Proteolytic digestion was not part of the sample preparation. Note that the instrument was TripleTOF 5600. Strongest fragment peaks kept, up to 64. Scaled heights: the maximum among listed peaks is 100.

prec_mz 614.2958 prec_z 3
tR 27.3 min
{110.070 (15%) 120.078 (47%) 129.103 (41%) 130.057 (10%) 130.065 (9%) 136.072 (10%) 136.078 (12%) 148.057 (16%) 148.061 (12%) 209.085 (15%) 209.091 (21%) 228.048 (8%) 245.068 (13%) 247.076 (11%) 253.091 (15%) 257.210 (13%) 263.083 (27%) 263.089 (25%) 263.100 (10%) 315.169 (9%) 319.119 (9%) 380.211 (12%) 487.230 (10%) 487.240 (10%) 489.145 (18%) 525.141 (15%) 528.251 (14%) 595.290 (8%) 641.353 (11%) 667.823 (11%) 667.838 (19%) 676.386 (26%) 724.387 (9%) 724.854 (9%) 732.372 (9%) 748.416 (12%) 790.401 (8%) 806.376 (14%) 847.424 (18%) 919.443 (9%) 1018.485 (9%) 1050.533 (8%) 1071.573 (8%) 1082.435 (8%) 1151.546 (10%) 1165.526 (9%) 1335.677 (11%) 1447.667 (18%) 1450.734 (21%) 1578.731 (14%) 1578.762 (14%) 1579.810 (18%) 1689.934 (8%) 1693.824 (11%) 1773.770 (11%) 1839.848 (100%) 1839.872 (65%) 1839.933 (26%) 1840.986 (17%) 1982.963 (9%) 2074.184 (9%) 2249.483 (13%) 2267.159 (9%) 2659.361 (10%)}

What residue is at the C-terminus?
That is glutamate (E).

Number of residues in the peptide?
15 residues in total.

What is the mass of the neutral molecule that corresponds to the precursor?
The calculation (m/z − 1.00728) × 3 returns 1839.866 Da.

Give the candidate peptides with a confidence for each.
DKALTFMKDHFLMDE
ID confidence: 98%
Other possibilities: none

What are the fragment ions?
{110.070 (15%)[imm. H] 120.078 (47%)[imm. F] 129.103 (41%)[?] 130.057 (10%)[?] 130.065 (9%)[?] 136.072 (10%)[?] 136.078 (12%)[?] 148.057 (16%)[?] 148.061 (12%)[y(1)] 209.085 (15%)[?] 209.091 (21%)[?] 228.048 (8%)[?] 245.068 (13%)[?] 247.076 (11%)[?] 253.091 (15%)[?] 257.210 (13%)[?] 263.083 (27%)[?] 263.089 (25%)[y(2)] 263.100 (10%)[?] 315.169 (9%)[b(3)] 319.119 (9%)[?] 380.211 (12%)[?] 487.230 (10%)[?] 487.240 (10%)[?] 489.145 (18%)[?] 525.141 (15%)[?] 528.251 (14%)[?] 595.290 (8%)[?] 641.353 (11%)[?] 667.823 (11%)[?] 667.838 (19%)[b(11)^2] 676.386 (26%)[b(6)] 724.387 (9%)[b(12)^2] 724.854 (9%)[?] 732.372 (9%)[?] 748.416 (12%)[?] 790.401 (8%)[b(7)-17] 806.376 (14%)[?] 847.424 (18%)[b(14)^2] 919.443 (9%)[?] 1018.485 (9%)[?] 1050.533 (8%)[b(9)] 1071.573 (8%)[?] 1082.435 (8%)[?] 1151.546 (10%)[?] 1165.526 (9%)[y(9)] 1335.677 (11%)[?] 1447.667 (18%)[?] 1450.734 (21%)[?] 1578.731 (14%)[?] 1578.762 (14%)[b(13)] 1579.810 (18%)[?] 1689.934 (8%)[?] 1693.824 (11%)[b(14)] 1773.770 (11%)[?] 1839.848 (100%)[?] 1839.872 (65%)[?] 1839.933 (26%)[?] 1840.986 (17%)[?] 1982.963 (9%)[?] 2074.184 (9%)[?] 2249.483 (13%)[?] 2267.159 (9%)[?] 2659.361 (10%)[?]}

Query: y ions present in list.
y1, y2 and y9.